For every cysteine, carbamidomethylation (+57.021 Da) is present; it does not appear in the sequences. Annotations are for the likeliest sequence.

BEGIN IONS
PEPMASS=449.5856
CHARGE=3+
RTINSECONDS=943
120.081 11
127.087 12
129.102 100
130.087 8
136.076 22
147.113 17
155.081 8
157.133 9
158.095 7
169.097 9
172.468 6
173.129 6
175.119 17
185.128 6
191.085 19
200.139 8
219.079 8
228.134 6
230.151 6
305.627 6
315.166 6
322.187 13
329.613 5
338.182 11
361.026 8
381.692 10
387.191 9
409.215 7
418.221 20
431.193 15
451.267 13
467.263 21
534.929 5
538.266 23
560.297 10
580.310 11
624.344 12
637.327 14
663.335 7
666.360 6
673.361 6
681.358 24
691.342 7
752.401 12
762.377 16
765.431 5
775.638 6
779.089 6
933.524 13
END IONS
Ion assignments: 175.119 [y1], 322.187 [y2], 538.266 [y4], 637.327 [y5], 765.431 [y6], 933.524 [y8], 467.263 [y8++], 560.297 [y10++], 624.344 [y11++], 158.095 [y1-NH3], 315.166 [internal-KAD], 120.081 [F immonium]
Sequence: VKADPAKVSEFR (confidence 99%)
Chemical formula: C60H99N17O18; Theoretical neutral mass: 1345.7354 Da; Error: -0.3 ppm; Matched intensity: 25%

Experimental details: Peptides were produced with trypsin as the protease. Acquisition was done on Q Exactive HF.